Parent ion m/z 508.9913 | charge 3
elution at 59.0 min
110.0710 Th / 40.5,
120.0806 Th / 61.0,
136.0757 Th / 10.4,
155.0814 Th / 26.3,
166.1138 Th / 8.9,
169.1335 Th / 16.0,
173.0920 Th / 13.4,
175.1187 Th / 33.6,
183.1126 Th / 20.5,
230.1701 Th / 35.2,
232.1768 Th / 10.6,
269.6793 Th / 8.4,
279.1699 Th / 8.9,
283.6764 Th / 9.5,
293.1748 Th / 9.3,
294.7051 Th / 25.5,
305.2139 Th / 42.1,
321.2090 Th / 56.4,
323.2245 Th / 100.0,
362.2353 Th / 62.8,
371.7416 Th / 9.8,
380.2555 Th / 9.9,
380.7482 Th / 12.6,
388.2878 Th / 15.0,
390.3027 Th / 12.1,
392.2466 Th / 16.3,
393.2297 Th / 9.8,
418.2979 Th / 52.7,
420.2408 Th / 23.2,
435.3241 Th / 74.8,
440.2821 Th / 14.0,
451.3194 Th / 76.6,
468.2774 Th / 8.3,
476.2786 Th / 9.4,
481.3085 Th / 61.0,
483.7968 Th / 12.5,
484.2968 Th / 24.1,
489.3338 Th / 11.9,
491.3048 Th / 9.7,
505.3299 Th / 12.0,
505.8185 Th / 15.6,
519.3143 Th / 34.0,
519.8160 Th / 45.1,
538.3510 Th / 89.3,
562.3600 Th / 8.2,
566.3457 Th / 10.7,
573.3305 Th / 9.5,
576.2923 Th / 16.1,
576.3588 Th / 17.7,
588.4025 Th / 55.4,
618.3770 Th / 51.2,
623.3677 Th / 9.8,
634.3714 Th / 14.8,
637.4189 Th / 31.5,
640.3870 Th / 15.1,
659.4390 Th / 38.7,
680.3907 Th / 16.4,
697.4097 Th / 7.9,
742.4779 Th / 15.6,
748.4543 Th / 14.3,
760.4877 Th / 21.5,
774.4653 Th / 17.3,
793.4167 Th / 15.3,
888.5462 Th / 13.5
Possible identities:
1) [TMTpro]-AAVLTQVSK[TMTpro]: secure, 98%
Theoretical neutral mass: 1523.9532 Da
Share of listed intensity explained: 21%
Backbone bonds with an ion: 5 of 8
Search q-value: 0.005
Neutral mass: 1523.952 Da
Peak annotations:
mz,ion
451.3194,y1
538.3510,y2
269.6793,y2++
637.4189,y3
659.4390,b4
760.4877,b5
888.5462,b6
748.4543,y4-NH3
742.4779,b5-H2O
305.2139,intact tag

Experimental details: Species: Homo sapiens. The peptides come from proteins digested with trypsin. Recorded with HCD fragmentation (instrument: Orbitrap Exploris 480).